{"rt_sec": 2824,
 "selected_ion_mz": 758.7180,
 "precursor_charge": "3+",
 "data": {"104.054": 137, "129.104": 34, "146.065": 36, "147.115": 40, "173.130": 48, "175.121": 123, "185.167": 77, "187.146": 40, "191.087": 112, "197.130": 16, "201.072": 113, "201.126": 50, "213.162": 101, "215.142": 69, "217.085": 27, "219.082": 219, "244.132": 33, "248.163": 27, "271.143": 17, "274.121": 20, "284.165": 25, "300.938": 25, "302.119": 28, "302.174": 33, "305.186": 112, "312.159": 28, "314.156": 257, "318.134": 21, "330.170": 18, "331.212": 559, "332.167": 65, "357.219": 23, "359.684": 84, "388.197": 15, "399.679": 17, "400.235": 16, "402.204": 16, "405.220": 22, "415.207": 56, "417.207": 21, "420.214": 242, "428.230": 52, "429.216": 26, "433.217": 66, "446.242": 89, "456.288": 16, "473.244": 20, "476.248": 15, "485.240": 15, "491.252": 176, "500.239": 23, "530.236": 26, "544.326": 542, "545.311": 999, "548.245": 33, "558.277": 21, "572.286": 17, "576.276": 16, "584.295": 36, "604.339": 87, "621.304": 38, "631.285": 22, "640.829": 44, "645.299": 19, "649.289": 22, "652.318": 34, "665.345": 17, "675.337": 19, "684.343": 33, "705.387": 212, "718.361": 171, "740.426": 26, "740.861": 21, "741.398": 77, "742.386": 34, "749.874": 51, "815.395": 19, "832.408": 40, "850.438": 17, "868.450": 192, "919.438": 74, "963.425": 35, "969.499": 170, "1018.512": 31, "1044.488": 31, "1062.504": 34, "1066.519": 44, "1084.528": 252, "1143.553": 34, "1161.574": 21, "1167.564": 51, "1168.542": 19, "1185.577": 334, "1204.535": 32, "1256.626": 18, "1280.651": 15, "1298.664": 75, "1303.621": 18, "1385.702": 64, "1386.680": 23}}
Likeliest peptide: DWQTDKVNGVLVSNPPYGER - 90%
PTMs: none
Formula: C100H152N28O33
Calculated monoisotopic mass: 2273.1077 Da
Intensity explained: 10%
Measured neutral mass: 2273.132 Da
Fragment ions: 175.121 y1; 274.121 a2; 302.119 b2; 359.684 y6++; 485.240 b8-H2O++; 572.286 b10++; 621.304 y5; 718.361 y6; 742.386 y14-NH3++; 832.408 y7; 919.438 y8; 1018.512 y9; 1044.488 b9; 1143.553 b10; 1256.626 b11

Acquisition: Sample conditions: material: bacterial cells; medium: meat simulation medium; time: exponential growth phase. The digest was prepared with trypsin. The spectra come from Q Exactive HF-X, and fragmentation was by HCD.